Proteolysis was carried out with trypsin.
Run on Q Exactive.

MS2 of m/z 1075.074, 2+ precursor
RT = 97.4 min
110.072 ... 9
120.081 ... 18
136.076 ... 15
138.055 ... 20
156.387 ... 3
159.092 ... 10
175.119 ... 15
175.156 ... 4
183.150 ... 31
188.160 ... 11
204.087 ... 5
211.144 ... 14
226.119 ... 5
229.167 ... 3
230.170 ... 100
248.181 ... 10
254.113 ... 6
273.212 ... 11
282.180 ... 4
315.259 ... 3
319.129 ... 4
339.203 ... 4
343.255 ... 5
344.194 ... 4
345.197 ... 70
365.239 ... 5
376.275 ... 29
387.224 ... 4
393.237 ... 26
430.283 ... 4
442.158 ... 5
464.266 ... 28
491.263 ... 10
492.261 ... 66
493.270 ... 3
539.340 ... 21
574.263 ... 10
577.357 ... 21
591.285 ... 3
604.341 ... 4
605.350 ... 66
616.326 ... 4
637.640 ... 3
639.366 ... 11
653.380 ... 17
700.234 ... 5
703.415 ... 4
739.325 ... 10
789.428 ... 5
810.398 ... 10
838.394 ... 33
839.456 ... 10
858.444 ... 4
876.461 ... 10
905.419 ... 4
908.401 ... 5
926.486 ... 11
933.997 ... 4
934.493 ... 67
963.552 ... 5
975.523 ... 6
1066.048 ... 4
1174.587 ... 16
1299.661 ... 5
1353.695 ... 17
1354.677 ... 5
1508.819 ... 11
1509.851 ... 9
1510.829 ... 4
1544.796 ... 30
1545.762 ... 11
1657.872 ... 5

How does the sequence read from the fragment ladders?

The precursor appears at m/z 1075.074 with charge 2+; its neutral mass is 2148.133 Da.

The y ions, taken from the C-terminus, build up from water plus a proton (19.018):
y1 376.275: +357.257 = K(+229.16)
y2 539.340: +163.065 = Y
y3 653.380: +114.040 = N
y4 839.456: +186.076 = W
y5 926.486: +87.030 = S
y7 1174.587: +248.101 = a gap that could be F + T, or M(+15.99) + T
y 1657.872: +483.285 = a gap (residues unknown)
From the last y ion up to MH+: 491.27 = a gap that could be D + F, after taking off the terminal +229.16

From the N-terminus, the b series, with one proton (1.007) as its origin:
b1 345.197: +344.190 = D with the terminal +229.16
b2 492.261: +147.064 = F
b3 605.350: +113.089 = L/I
b5 789.428: +184.078 = a gap that could be P + S
b6 876.461: +87.033 = S
b7 975.523: +99.062 = V

Result: [TMT6plex]-DFL<184.078>SV<248.101>SWNYK[TMT6plex], incomplete where a mass is shown. L is written for L/I.

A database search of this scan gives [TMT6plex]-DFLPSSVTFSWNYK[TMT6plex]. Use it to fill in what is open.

The gap of 184.078 is PS, calculated 184.085.
The gap of 248.101 is TF, calculated 248.116.
Total: 2148.130 Da calculated, 2148.133 Da from the precursor.

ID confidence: very high
Marked peaks: 120.081 (Imm-F) | 136.076 (Imm-Y) | 159.092 (Imm-W) | 183.150 (LP-CO internal) | 211.144 (LP internal) | 230.170 (intact tag) | 345.197 (b(1)) | 376.275 (y(1)) | 464.266 (a(2)) | 492.261 (b(2)) | 539.340 (y(2)) | 577.357 (a(3)) | 605.350 (b(3)) | 653.380 (y(3)) | 789.428 (b(5)) | 839.456 (y(4)) | 858.444 (b(6)-H2O) | 876.461 (b(6)) | 926.486 (y(5)) | 975.523 (b(7)) | 1066.048 (parent-H2O++) | 1174.587 (y(7)) | 1544.796 (y(11)) | 1657.872 (y(12))